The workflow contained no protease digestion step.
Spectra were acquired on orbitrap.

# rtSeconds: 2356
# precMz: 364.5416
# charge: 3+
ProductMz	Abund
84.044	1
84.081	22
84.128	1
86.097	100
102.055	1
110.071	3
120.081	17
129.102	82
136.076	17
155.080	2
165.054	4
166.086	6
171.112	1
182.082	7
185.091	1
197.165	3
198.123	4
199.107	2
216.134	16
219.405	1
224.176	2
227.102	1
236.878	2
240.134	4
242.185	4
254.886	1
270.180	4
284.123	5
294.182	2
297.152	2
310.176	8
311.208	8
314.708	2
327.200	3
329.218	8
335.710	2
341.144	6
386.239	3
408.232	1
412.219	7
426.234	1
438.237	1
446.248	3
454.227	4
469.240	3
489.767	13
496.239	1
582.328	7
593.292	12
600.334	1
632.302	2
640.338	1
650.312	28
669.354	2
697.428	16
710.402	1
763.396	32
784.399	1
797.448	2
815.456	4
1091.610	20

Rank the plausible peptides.
ISKLGPGEKY (high)

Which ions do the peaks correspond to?
182.082 y1
310.176 y2
496.239 y4
593.292 y5
297.152 y5^2
650.312 y6
763.396 y7
446.248 y8^2
489.767 y9^2
329.218 b3
327.200 b7^2
632.302 y6-H2O
311.208 b3-H2O
1091.610 precursor
155.080 int. GP
171.112 int. LG
198.123 int. SK-H2O
216.134 int. SK
242.185 int. KL
284.123 int. PGE
341.144 int. GPGE
386.239 int. SKLG
412.219 int. PGEK
84.044 E-H2O immonium
84.081 K-NH3 immonium
86.097 L/I immonium
102.055 E immonium
136.076 Y immonium

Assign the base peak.
m/z 86.097, ion L/I immonium, the immonium ion of leucine or isoleucine.

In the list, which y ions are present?
y1, y2, y4, y5, y6, y7, y8 and y9.

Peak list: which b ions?
b3 and b7.